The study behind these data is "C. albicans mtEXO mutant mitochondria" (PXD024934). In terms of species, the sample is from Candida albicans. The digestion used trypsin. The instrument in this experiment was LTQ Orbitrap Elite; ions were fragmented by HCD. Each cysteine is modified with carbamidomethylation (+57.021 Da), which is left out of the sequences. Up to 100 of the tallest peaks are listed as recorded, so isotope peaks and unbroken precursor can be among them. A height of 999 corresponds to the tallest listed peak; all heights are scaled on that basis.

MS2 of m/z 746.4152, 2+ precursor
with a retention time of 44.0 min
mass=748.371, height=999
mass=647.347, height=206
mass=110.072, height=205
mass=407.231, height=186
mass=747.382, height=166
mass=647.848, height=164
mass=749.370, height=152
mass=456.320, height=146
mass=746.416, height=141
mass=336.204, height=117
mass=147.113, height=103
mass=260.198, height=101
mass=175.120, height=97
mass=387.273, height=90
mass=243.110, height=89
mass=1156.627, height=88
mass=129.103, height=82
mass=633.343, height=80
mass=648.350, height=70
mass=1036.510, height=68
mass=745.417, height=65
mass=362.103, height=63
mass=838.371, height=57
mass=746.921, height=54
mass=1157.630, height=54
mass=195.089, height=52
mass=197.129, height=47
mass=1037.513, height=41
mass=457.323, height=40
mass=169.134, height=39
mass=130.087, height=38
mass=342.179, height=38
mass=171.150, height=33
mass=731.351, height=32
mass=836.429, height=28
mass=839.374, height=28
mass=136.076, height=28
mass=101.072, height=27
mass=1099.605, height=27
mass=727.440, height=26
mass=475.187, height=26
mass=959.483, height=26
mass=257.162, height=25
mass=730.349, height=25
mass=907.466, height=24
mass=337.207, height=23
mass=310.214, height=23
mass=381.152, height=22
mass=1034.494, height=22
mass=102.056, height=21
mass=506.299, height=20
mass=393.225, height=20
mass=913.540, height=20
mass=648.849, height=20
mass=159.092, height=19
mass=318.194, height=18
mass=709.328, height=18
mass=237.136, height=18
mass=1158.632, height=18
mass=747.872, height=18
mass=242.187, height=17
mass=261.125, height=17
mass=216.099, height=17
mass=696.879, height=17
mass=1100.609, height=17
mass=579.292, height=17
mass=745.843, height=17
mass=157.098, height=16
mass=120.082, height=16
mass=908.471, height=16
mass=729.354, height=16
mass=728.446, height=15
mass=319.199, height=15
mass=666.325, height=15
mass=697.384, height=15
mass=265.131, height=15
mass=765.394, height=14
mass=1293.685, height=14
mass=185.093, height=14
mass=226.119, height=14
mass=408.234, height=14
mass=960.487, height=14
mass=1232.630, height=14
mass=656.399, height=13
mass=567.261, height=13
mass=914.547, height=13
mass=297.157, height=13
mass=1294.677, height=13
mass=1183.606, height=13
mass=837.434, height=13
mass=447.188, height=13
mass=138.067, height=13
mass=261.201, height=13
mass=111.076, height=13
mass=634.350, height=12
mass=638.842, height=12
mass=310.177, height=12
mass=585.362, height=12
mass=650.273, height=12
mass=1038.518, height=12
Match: VVHGGESVAAEPVLK [99%]
Molecular formula: C66H110N18O21; Precursor error: +4.4 ppm; Intensity explained: 45%; Bond coverage: 12 of 14; Species: Candida albicans; Stretches of unproven order: G5-E6, P12-V13
What each peak is: 102.056: imm. E; 110.072: imm. H; 111.076: imm. H isotope; 129.103: y1-H2O; 130.087: y1-NH3; 147.113: y1; 171.150: a2; 242.187: y2-H2O; 260.198: y2; 261.201: y2 isotope; 310.214: internal PVL; 318.194: b3-H2O; 336.204: b3; 337.207: b3 isotope; 381.152: internal HGGE; 393.225: b4; 456.320: y4; 457.323: y4 isotope; 579.292: b6; 585.362: y5; 647.347: y13^2+; 647.848: y13^2+ isotope; 648.350: y13^2+ 2nd isotope; 648.849: y13^2+ 3rd isotope; 656.399: y6; 666.325: b7; 696.879: y14^2+; 697.384: y14^2+ isotope; 727.440: y7; 728.446: y7 isotope; 746.416: p^2+; 746.921: p^2+ isotope; 765.394: b8; 836.429: b9; 837.434: b9 isotope; 907.466: b10; 908.471: b10 isotope; 913.540: y9; 914.547: y9 isotope; 1036.510: b11; 1037.513: b11 isotope; 1038.518: b11 2nd isotope; 1099.605: y11; 1100.609: y11 isotope; 1156.627: y12; 1157.630: y12 isotope; 1158.632: y12 2nd isotope; 1232.630: b13; 1293.685: y13